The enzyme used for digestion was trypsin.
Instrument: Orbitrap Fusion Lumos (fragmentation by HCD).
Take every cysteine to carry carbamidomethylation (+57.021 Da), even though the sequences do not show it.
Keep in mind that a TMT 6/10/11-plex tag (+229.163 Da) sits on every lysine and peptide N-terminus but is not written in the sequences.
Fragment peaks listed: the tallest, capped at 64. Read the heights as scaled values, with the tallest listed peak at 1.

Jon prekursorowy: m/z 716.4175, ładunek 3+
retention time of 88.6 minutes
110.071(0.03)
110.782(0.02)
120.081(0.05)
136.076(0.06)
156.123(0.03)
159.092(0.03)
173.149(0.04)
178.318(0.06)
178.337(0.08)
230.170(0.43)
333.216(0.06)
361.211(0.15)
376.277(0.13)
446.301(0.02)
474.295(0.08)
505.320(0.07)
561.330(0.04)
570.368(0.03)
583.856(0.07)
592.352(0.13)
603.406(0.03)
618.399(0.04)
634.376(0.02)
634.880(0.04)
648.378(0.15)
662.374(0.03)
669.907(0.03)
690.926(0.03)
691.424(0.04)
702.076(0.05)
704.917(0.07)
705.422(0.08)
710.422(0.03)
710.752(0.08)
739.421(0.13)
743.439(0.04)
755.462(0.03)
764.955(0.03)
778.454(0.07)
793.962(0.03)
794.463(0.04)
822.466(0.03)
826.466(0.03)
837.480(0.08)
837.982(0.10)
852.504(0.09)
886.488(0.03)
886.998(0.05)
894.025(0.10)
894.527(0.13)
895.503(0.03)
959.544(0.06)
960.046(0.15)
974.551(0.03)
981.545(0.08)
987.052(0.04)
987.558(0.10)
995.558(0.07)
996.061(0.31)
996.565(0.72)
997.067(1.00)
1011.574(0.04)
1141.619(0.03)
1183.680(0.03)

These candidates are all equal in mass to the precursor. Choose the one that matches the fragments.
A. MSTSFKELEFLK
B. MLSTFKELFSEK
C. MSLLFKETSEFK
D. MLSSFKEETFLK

(B)
Tally of matched b and y ions: 4 for A, 20 for B, 8 for C and 9 for D.

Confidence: confident, 99%
Peak assignments:
- 120.081: immonium F
- 230.170: tag ion
- 333.216: a1+
- 361.211: b1+
- 376.277: y1+
- 446.301: a2+
- 474.295: b2+
- 505.320: y2+
- 561.330: b3+
- 583.856: b6++
- 592.352: y3+
- 634.376: int(FKE)
- 648.378: b7++
- 662.374: b4+
- 669.907: y7++
- 704.917: b8++
- 705.422: b8++ iso1
- 710.422: prec-H2O+++
- 710.752: prec-NH3+++
- 739.421: y4+
- 743.439: y8++
- 778.454: b9++
- 793.962: y9++
- 794.463: y9++ iso1
- 837.480: y10++
- 837.982: y10++ iso1
- 852.504: y5+
- 886.488: b11++
- 894.025: y11++
- 894.527: y11++ iso1
- 981.545: y6+